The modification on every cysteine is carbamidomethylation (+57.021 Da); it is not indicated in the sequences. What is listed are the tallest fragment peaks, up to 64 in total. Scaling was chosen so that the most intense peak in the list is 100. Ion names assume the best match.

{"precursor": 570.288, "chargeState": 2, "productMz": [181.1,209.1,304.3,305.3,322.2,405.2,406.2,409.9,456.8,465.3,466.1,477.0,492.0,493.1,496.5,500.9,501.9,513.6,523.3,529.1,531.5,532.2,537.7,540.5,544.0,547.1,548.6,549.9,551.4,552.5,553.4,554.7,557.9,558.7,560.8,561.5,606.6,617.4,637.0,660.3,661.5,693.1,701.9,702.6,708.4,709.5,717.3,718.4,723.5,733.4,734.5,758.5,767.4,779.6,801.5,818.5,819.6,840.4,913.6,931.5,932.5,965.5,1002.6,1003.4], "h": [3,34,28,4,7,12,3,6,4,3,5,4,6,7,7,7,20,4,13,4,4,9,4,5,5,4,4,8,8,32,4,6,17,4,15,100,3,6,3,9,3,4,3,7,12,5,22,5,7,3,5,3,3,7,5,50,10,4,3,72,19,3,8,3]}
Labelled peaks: y4 at 523.3, y5 at 660.3, y6 at 717.3, y7 at 818.5, y8 at 931.5, y9 at 1002.6, y9(2+) at 501.9, b2 at 209.1, b3 at 322.2, b6 at 617.4, b9 at 965.5, b3-18 at 304.3, b4-18 at 405.2, a2 at 181.1, parent-18(2+) at 561.5, y5+i at 661.5, y6+i at 718.4, y7+i at 819.6, y8+i at 932.5, y9+i at 1003.4
ID: HALTGHSFNR - near certain
Molecular formula: C49H74N18O14 | Matched intensity: 61% | Backbone bonds with an ion: 7 of 9 | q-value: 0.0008 | Protein's organism: Oryza sativa

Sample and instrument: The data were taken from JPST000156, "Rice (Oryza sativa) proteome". The analysed material came from Oryza sativa. Shotgun proteogenomics of undifferentiated cultured rice cells to build a proteome database that maps peptides to the rice genome and finds novel gene features. Tryptic digests were analysed unfractionated or after strong cation exchange or isoelectric focusing fractionation. Conditions of this sample: material: undifferentiated cultured cells; extract: tryptic digest. Proteins were proteolysed with trypsin. The instrument used was LTQ Orbitrap. MS2 resolution: low (0.5 m/z tolerance).